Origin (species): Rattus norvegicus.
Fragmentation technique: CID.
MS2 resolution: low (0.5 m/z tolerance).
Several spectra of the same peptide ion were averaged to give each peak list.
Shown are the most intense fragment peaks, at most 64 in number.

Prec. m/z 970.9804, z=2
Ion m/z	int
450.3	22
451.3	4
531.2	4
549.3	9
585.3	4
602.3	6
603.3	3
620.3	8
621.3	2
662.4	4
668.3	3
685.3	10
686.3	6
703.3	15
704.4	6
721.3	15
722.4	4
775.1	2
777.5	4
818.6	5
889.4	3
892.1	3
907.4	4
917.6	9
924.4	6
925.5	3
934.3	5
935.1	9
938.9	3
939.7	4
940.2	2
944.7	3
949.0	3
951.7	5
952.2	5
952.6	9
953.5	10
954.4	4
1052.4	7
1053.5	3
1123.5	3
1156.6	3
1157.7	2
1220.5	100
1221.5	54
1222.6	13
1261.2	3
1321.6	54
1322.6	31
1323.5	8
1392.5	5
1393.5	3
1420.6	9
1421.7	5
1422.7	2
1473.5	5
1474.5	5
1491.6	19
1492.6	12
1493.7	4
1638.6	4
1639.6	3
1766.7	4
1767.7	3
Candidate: ASFSQVTPAQM(+15.99)DLVFQR
P(correct): 99%
Modified residues: oxidation on M11 | Bonds covered: 13 of 16 | From protein: Kynurenine/alpha-aminoadipate aminotransferase, mitochondrial (Aadat, Q64602) | Protein positions: 400-416 | Protein's organism: Rattus norvegicus
Fragment assignments:
450.3	y3 +FQR
549.3	y4 +V
662.4	y5 +L
777.5	y6 +D
924.4	y7 +M(+15.99)
1052.4	y8 +Q
1123.5	y9 +A
1220.5	y10 +P
1321.6	y11 +T
1420.6	y12 +V
892.1	y15²⁺ +FSQ
620.3	b6
721.3	b7 +T
889.4	b9 +PA
1392.5	b13
1491.6	b14 +V
1638.6	b15 +F
1766.7	b16 +Q
531.2	y4-H2O
907.4	y7-NH3
602.3	b6-H2O
703.3	b7-H2O
451.3	y3 13C
621.3	b6 13C
722.4	b7 13C
925.5	y7 13C
1053.5	y8 13C
1221.5	y10 13C
1322.6	y11 13C
1393.5	b13 13C
1421.7	y12 13C
1492.6	b14 13C
1639.6	b15 13C
1767.7	b16 13C